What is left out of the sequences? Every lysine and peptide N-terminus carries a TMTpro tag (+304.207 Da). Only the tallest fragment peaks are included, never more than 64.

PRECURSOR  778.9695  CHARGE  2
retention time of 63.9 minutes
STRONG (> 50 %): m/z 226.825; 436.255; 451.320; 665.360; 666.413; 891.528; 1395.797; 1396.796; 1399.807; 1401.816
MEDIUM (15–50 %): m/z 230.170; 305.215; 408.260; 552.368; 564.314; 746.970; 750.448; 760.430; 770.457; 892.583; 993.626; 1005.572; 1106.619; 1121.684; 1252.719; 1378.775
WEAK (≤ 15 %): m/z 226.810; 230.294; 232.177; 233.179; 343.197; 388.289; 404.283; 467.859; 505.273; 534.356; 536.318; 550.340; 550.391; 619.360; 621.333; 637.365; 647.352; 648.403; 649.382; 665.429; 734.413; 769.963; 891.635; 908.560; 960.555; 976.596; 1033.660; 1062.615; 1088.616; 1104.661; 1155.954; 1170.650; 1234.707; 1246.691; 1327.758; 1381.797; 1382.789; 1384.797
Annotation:
451.320 → y1
552.368 → y2
666.413 → y3
892.583 → y5
993.626 → y6
1121.684 → y7
436.255 → b1
564.314 → b2
665.360 → b3
891.528 → b5
1005.572 → b6
1106.619 → b7
534.356 → y2-H2O
648.403 → y3-H2O
649.382 → y3-NH3
976.596 → y6-NH3
1104.661 → y7-NH3
647.352 → b3-H2O
760.430 → b4-H2O
1088.616 → b7-H2O
408.260 → a1
536.318 → a2
637.365 → a3
769.963 → prec-H2O²⁺
770.457 → prec-NH3²⁺
343.197 → internal QTI
305.215 → whole tag
Match: MQTIINTK (confidence 99%)
Mods: only the fixed ones
Chemical formula: C56[13C]14H123N13[15N]4O19S
Theoretical neutral mass: 1555.9253 Da
Mass error: -0.5 ppm
Bonds covered: 6 of 7
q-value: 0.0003
Residues the ladder does not order: none

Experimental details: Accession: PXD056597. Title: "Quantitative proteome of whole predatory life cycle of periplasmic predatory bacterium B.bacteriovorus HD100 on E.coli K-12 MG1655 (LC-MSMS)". Sample from Bdellovibrio bacteriovorus HD100. The proteins had been digested by trypsin. MS used: Orbitrap Fusion Lumos.